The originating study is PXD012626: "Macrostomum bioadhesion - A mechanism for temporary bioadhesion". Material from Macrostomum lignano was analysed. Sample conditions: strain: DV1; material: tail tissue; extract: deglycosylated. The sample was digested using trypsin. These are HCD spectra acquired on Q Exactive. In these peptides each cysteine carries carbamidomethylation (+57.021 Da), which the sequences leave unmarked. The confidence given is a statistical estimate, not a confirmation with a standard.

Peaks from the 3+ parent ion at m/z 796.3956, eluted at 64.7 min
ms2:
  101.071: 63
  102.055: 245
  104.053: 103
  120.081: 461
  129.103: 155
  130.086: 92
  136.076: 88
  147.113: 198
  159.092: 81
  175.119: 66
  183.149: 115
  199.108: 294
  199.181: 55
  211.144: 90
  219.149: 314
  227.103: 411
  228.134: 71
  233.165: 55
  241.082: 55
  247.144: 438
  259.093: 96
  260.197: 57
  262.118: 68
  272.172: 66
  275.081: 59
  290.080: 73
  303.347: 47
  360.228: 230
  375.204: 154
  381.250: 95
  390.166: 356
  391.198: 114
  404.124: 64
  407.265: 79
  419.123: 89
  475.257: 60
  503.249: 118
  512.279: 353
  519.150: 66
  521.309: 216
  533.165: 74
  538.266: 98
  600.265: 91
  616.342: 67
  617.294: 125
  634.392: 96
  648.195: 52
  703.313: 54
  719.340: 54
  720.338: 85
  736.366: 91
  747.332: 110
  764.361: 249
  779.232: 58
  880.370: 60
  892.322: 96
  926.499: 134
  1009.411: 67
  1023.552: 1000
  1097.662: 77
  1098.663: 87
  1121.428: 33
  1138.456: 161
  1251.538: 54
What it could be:
* VFIMDNCEELIPEYLNFIK | 99%
Molecular formula: C110H167N23O32S2 | Theoretical neutral mass: 2386.1589 Da | Precursor error: +2.5 ppm | Matched intensity: 85% | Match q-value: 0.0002 | Measured neutral mass: 2386.165 Da | Residues whose order the peaks leave open: V1-F2, M4-N6, E13-Y14
Assignments:
1023.552  y8
120.081  imm. F
247.144  b2
227.103  int(PE)
390.166  int(PEY)
512.279  y8^2+
219.149  a2
199.108  int(PE-CO)
764.361  int(PEYLNF)
102.055  imm. E
360.228  b3
521.309  y4
147.113  y1
1138.456  b9
129.103  y1-H2O
375.204  int(LNF)
926.499  y7
617.294  int(PEYLN)
503.249  int(IPEY)
183.149  int(IP-CO)
391.198  int(YLN)
104.053  imm. M
538.266  int(YLNF)
634.392  y5
259.093  int(EE)
130.086  y1-NH3
211.144  int(IP)
419.123  int(CEE)
136.076  imm. Y
720.338  b6
407.265  y3
533.165  int(NCEE)
290.080  int(CE)
228.134  int(LN)
262.118  int(NF)
1009.411  b8
519.150  int(DNCE)
404.124  int(NCE)
880.370  b7
275.081  int(NC)
260.197  y2
241.082  int(EE-H2O)
703.313  b6-NH3
1251.538  b10
1121.428  b9-NH3